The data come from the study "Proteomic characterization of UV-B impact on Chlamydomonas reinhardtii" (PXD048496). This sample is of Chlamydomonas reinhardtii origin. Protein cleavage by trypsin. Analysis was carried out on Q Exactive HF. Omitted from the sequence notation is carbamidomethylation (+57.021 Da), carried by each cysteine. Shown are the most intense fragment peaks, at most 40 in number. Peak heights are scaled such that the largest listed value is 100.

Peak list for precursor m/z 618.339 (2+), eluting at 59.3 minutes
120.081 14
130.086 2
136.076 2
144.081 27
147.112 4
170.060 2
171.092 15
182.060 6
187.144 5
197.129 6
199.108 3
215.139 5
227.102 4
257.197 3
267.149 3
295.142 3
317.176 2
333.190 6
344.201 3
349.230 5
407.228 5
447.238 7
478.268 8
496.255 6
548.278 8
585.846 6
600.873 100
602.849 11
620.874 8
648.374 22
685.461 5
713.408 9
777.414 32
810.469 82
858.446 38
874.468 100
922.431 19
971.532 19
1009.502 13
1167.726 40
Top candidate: LTFPEGIAM[Oxidation]LK (secure)
Modifications: oxidation on M9
Chemical formula: C57H94N12O16S
Calculated mass: 1234.6631 Da
Share of listed intensity explained: 43%
Backbone bonds with an ion: 7 of 10
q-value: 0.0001
Protein: aspartate--tRNA ligase (CHLRE_06g279150v5, A8J1X8)
Order not shown by the fragments: L1-T2, G6-I7, M9-L10
Annotated peaks:
120.081 14 F immonium
130.086 2 y1-NH3
136.076 2 ?
144.081 27 ?
147.112 4 y1
170.060 2 ?
171.092 15 ?
182.060 6 ?
187.144 5 a2
197.129 6 b2-H2O
199.108 3 ?
215.139 5 b2
227.102 4 ?
257.197 3 ?
267.149 3 ?
295.142 3 ?
317.176 2 ?
333.190 6 ?
344.201 3 ?
349.230 5 ?
407.228 5 y3
447.238 7 ?
478.268 8 y4
496.255 6 ?
548.278 8 ?
585.846 6 ?
600.873 100 ?
602.849 11 ?
620.874 8 ?
648.374 22 y6
685.461 5 ?
713.408 9 ?
777.414 32 y7
810.469 82 y8-CH4SO
858.446 38 ?
874.468 100 y8
922.431 19 ?
971.532 19 ?
1009.502 13 ?
1167.726 40 ?